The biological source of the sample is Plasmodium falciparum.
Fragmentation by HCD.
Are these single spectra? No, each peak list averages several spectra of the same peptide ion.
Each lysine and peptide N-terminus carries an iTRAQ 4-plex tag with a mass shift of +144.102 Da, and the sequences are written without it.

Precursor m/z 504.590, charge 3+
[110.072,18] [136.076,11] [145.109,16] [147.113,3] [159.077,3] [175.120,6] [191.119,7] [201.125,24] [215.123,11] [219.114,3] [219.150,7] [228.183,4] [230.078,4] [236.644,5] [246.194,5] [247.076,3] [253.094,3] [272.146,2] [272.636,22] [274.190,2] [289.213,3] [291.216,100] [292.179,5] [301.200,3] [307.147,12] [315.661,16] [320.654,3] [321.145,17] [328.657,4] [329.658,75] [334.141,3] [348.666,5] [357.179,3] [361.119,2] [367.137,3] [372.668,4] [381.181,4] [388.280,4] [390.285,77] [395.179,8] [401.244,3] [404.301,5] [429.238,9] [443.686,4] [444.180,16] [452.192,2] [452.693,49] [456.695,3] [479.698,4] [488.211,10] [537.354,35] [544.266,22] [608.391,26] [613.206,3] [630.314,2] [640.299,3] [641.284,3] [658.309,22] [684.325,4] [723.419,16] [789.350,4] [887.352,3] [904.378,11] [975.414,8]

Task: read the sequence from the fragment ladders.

For precursor m/z 504.590 and charge 3+: neutral mass 1510.748 Da.

Start at 19.018 (water plus a proton) and follow the y series from the C-terminus:
y1 291.216: +272.198 = K(+144.10)
y2 390.285: +99.069 = V
y3 537.354: +147.069 = F
y4 608.391: +71.037 = A
y5 723.419: +115.028 = D
Remaining mass between the last y ion and MH+: 788.34 = a gap, not read here

b ladder from the N-terminus, baseline proton = 1.007:
b1 292.179: +291.172 = F with the terminal +144.10
b2 429.238: +137.059 = H
b3 544.266: +115.028 = D
b4 658.309: +114.043 = N
b5 789.350: +131.041 = M
b6 904.378: +115.028 = D
b7 975.414: +71.036 = A
Remainder from the last b ion to MH+ minus water: 518.33 = a gap, not read here

Peptide matched to the spectrum: FHDNMDAFVK, computed mass 1510.748 Da.

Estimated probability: 0.99
Annotation: 110.072 imm(H); 145.109 cleaved tag; 191.119 internal AF-CO; 215.123 b2(2+); 219.114 internal AF; 230.078 internal DN; 247.076 internal MD; 253.094 internal HD; 272.636 b3(2+); 274.190 y1-NH3; 291.216 y1; 292.179 b1; 320.654 b4-H2O(2+); 321.145 b4-NH3(2+); 329.658 b4(2+); 334.141 internal DAF; 361.119 internal DNM; 367.137 internal HDN; 390.285 y2; 395.179 b5(2+); 401.244 a2; 429.238 b2; 443.686 b6-H2O(2+); 444.180 b6-NH3(2+); 452.693 b6(2+); 479.698 b7-NH3(2+); 488.211 b7(2+); 537.354 y3; 544.266 b3; 608.391 y4; 630.314 a4; 640.299 b4-H2O; 641.284 b4-NH3; 658.309 b4; 723.419 y5; 789.350 b5; 887.352 b6-NH3; 904.378 b6; 975.414 b7